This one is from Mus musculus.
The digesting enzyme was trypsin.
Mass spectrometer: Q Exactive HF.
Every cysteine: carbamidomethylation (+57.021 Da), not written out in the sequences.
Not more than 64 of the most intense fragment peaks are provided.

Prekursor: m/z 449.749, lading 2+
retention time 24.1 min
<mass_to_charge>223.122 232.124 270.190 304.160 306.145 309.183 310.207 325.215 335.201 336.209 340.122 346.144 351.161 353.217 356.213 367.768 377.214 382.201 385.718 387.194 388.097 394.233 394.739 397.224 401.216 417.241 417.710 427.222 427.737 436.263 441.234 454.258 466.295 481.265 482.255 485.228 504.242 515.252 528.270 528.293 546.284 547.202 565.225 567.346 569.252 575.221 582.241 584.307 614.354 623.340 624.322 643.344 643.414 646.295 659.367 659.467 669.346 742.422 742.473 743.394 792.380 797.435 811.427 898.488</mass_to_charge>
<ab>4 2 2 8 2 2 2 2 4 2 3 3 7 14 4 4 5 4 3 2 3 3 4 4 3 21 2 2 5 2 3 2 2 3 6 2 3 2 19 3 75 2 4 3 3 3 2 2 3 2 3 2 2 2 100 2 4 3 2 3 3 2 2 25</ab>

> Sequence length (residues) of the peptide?
7 residues.

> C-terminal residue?
R, that is, arginine.

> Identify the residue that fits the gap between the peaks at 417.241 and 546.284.
With a residue mass of 129.043, glutamate (E) matches the gap of 129.043.

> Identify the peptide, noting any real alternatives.
1. [Gln->pyro-Glu]-QKLELER [0.98]

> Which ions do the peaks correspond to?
[(304.160, "y2+"), (325.215, "a3+"), (335.201, "b3-H2O+"), (353.217, "b3+"), (356.213, "LEL internal"), (385.718, "y6-NH3++"), (394.233, "y6++"), (417.241, "y3+"), (441.234, "precursor-NH3++"), (482.255, "b4+"), (528.270, "y4-H2O+"), (546.284, "y4+"), (659.367, "y5+"), (898.488, "precursor+")]

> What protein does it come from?
Plasmalemma vesicle-associated protein (Plvap, Q91VC4), residues 304 to 310; number of other genes with the same peptide: 1.